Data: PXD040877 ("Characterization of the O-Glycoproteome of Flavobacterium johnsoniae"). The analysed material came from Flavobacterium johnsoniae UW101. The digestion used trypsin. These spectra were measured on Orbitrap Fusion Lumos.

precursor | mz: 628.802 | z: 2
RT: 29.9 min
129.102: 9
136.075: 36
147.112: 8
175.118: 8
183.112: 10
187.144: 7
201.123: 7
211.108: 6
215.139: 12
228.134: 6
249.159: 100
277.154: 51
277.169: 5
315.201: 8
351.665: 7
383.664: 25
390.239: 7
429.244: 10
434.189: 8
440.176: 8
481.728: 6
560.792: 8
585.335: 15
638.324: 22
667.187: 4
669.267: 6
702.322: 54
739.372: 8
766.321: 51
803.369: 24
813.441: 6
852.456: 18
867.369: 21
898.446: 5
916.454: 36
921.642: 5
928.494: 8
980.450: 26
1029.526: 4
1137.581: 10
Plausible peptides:
#1 YILTPAM(+15.99)M(+15.99)ER (confidence 99%)
Mods: oxidation on M7 and oxidation on M8; Formula: C54H89N13O17S2; Calculated monoisotopic mass: 1255.5941 Da; Intensity explained: 72%; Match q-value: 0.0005; From protein: Galanin (Fjoh_2125, A5FI20); Protein positions: 236-245; Species: Flavobacterium johnsoniae; Precursor neutral mass: 1255.589 Da; Order not shown by the fragments: Y1-I2, A6-E9
Assigned peaks:
| m/z | ion |
|---|---|
| 136.08 | Imm-Y |
| 175.12 | y1 |
| 187.14 | internal LT-CO |
| 215.14 | internal LT |
| 249.16 | a2 |
| 277.15 | b2 |
| 351.67 | y6-CH4SO++ |
| 383.66 | y6++ |
| 390.24 | b3 |
| 434.19 | y7++ |
| 481.73 | y8-H2O++ |
| 669.27 | y5 |
| 702.32 | y6-CH4SO |
| 766.32 | y6 |
| 803.37 | y7-CH4SO |
| 867.37 | y7 |
| 916.45 | y8-CH4SO |
| 980.45 | y8 |